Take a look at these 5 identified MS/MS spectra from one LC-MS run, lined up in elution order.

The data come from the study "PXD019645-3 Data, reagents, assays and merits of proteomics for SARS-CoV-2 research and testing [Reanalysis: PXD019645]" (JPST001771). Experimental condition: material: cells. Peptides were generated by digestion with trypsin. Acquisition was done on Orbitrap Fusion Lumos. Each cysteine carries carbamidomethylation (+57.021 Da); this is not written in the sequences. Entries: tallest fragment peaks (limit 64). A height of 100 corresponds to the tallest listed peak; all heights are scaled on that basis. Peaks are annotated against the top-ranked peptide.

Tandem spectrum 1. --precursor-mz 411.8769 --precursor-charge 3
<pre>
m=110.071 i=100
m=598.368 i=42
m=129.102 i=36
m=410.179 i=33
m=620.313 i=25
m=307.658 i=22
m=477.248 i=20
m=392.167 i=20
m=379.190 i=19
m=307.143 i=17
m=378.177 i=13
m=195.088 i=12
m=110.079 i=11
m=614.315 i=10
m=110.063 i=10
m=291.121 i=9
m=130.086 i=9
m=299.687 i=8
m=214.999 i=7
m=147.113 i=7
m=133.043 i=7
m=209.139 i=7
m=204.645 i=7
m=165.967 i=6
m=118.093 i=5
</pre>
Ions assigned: 147.11 = y1 +K; 307.14 = y2 +C; 378.18 = y3 +A; 477.25 = y4 +V; 614.32 = y5 +H; 307.66 = y5(2+); 195.09 = b2 +HG; 410.18 = b4 +NT; 620.31 = b6 +PL; 379.19 = b7(2+) +H; 129.10 = y1-H2O; 130.09 = y1-NH3; 291.12 = b3-H2O; 392.17 = b4-H2O; 110.07 = H immonium; 133.04 = C(cam) immonium
Top hit: HGNTPLHVACK 99%
Precursor error: +0.4 ppm
Explained intensity: 78%
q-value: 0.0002

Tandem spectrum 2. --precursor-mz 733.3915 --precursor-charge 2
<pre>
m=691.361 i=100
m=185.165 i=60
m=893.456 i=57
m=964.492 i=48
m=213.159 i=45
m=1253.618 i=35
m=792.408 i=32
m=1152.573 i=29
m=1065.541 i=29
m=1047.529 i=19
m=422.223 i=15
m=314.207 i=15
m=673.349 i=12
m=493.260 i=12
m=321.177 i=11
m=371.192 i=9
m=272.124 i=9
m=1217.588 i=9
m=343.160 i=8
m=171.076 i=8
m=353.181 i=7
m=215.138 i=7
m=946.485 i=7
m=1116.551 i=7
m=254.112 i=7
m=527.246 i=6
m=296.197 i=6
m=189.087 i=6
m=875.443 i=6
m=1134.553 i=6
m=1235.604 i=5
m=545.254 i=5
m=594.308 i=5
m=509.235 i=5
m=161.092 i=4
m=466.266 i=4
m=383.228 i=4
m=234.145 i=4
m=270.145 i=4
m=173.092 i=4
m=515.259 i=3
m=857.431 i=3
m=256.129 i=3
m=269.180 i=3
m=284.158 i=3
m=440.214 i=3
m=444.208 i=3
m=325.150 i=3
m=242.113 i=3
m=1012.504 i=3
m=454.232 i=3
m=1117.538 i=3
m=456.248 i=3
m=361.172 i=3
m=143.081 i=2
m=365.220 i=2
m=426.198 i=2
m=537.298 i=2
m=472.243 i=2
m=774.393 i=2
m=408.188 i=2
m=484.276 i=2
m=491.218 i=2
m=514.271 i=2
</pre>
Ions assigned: 234.15 = y2 +SK; 321.18 = y3 +S; 422.22 = y4 +T; 493.26 = y5 +A; 594.31 = y6 +T; 691.36 = y7 +P; 792.41 = y8 +T; 893.46 = y9 +T; 964.49 = y10 +A; 1065.54 = y11 +T; 1152.57 = y12 +S; 1253.62 = y13 +T; 213.16 = b2 +VL; 314.21 = b3 +T; 673.35 = y7-H2O; 774.39 = y8-H2O; 875.44 = y9-H2O; 946.49 = y10-H2O; 1047.53 = y11-H2O; 1134.55 = y12-H2O; 1235.60 = y13-H2O; 296.20 = b3-H2O; 383.23 = b4-H2O; 484.28 = b5-H2O; 185.17 = a2; 161.09 = int(TS-CO); 171.08 = int(TS-H2O); 173.09 = int(TA); 189.09 = int(TS); 215.14 = int(LT); 270.15 = int(PTA); 361.17 = int(TSTA); 371.19 = int(ATTP); 545.25 = int(PTATSS)
Top hit: VLTSTATTPTATSSK 99%
Precursor error: +0.9 ppm
Explained intensity: 84%
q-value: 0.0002

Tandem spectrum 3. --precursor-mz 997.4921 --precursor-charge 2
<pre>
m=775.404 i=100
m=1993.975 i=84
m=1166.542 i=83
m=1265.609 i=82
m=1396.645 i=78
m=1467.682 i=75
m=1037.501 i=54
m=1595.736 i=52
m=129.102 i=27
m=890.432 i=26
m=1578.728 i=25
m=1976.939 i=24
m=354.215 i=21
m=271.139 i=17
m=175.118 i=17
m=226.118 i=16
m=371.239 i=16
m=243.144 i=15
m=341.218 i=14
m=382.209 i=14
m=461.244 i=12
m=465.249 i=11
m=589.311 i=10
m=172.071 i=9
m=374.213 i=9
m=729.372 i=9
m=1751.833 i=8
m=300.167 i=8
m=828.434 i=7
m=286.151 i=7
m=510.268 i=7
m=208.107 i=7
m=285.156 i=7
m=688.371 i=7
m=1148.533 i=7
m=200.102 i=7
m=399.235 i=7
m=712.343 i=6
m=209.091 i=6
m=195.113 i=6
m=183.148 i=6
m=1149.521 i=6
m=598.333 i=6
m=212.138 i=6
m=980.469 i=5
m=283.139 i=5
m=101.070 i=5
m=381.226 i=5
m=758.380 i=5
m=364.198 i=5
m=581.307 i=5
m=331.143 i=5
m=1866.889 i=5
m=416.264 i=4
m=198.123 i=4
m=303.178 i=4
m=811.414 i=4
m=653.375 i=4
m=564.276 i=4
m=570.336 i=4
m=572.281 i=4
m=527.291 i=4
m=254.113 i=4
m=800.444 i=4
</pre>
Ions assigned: 175.12 = y1 +R; 303.18 = y2 +Q; 374.21 = y3 +A; 461.24 = y4 +S; 589.31 = y5 +Q; 688.37 = y6 +V; 775.40 = y7 +S; 890.43 = y8 +D; 1037.50 = y9 +F; 1166.54 = y10 +E; 1265.61 = y11 +V; 1396.65 = y12 +M; 1467.68 = y13 +A; 1595.74 = y14 +Q; 1751.83 = y16 +GV; 243.14 = b2 +KN; 300.17 = b3 +G; 399.24 = b4 +V; 527.29 = b5 +Q; 598.33 = b6 +A; 729.37 = b7 +M; 828.43 = b8 +V; 286.15 = y2-NH3; 572.28 = y5-NH3; 758.38 = y7-NH3; 1148.53 = y10-H2O; 1149.52 = y10-NH3; 1578.73 = y14-NH3; 226.12 = b2-NH3; 283.14 = b3-NH3; 381.23 = b4-H2O; 382.21 = b4-NH3; 510.27 = b5-NH3; 581.31 = b6-NH3; 712.34 = b7-NH3; 811.41 = b8-NH3; 371.24 = a4; 570.34 = a6; 800.44 = a8; 1993.98 = prec; 172.07 = int(NG); 200.10 = int(QA); 271.14 = int(NGV); 285.16 = int(GVQ); 331.14 = int(QAM); 101.07 = Q immonium
Top hit: KNGVQAMVEFDSVQSAQR 99%
Precursor error: +0.5 ppm
Explained intensity: 85%
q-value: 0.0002

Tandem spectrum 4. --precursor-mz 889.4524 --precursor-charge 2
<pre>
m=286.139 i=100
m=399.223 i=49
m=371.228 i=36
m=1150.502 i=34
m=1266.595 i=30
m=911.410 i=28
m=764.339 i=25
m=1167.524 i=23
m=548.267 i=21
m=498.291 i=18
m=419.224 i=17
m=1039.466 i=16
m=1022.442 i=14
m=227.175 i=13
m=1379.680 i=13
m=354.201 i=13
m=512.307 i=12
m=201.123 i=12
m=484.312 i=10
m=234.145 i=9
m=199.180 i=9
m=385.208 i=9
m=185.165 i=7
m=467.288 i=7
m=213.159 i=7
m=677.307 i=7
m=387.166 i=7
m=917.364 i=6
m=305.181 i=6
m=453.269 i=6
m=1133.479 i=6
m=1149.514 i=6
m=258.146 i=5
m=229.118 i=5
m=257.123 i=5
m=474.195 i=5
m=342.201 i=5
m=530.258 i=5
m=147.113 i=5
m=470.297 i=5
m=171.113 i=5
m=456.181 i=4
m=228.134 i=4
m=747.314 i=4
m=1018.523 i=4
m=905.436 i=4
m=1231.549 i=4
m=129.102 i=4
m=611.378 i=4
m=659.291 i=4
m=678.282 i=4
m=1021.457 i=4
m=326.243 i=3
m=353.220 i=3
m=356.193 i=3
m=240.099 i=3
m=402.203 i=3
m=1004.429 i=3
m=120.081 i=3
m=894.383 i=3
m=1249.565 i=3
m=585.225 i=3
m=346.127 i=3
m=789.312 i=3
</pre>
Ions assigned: 147.11 = y1 +K; 234.15 = y2 +S; 305.18 = y3 +A; 419.22 = y4 +N; 548.27 = y5 +E; 677.31 = y6 +E; 764.34 = y7 +S; 911.41 = y8 +F; 1039.47 = y9 +Q; 1167.52 = y10 +Q; 1266.60 = y11 +V; 1379.68 = y12 +L; 171.11 = b2 +IG; 286.14 = b3 +D; 399.22 = b4 +I; 512.31 = b5 +L; 611.38 = b6 +V; 129.10 = y1-H2O; 530.26 = y5-H2O; 747.31 = y7-NH3; 894.38 = y8-NH3; 1021.46 = y9-H2O; 1022.44 = y9-NH3; 1149.51 = y10-H2O; 1150.50 = y10-NH3; 1249.57 = y11-NH3; 258.15 = a3; 371.23 = a4; 484.31 = a5; 185.17 = int(LV-CO); 199.18 = int(IL-CO); 201.12 = int(DI-CO); 213.16 = int(LV); 227.18 = int(IL); 228.13 = int(VQ); 229.12 = int(DI); 257.12 = int(QQ); 326.24 = int(ILV); 342.20 = int(DIL); 346.13 = int(SEE); 356.19 = int(VQQ); 120.08 = F immonium
Top hit: IGDILVQQFSEENASK 99%
Precursor error: +0.5 ppm
Explained intensity: 83%
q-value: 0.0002

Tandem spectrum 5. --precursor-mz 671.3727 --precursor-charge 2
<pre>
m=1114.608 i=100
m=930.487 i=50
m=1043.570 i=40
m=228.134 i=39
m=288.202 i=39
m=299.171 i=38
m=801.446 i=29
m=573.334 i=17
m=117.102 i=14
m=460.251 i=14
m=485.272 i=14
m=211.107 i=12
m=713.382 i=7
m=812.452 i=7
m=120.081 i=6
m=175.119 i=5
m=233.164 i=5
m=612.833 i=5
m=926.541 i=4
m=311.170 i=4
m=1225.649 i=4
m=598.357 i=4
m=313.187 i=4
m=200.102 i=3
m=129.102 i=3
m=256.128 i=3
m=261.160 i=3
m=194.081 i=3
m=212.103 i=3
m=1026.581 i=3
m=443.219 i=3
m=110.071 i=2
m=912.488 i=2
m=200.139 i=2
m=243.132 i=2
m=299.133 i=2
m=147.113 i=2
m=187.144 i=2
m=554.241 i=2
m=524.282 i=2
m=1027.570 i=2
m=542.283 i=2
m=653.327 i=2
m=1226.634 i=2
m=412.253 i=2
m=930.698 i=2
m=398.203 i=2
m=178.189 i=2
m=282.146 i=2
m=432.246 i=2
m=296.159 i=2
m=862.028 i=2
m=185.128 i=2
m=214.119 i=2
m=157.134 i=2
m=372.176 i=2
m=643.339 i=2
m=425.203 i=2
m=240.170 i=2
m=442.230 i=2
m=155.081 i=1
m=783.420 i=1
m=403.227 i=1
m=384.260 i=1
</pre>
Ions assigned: 175.12 = y1 +R; 288.20 = y2 +L; 403.23 = y3 +D; 460.25 = y4 +G; 573.33 = y5 +L; 801.45 = y7 +EV; 930.49 = y8 +E; 1043.57 = y9 +L; 1114.61 = y10 +A; 228.13 = b2 +VQ; 299.17 = b3 +A; 412.25 = b4 +L; 443.22 = y4-NH3; 1225.65 = y11-NH3; 612.83 = y11-H2O(2+); 211.11 = b2-NH3; 282.15 = b3-NH3; 200.14 = a2; 384.26 = a4; 157.13 = int(AL-CO); 185.13 = int(AL); 200.10 = int(QA); 243.13 = int(LE); 313.19 = int(QAL); 372.18 = int(LEE); 442.23 = int(QALE)
Top hit: VQALEEVLGDLR 99%
Precursor error: +0.6 ppm
Explained intensity: 77%
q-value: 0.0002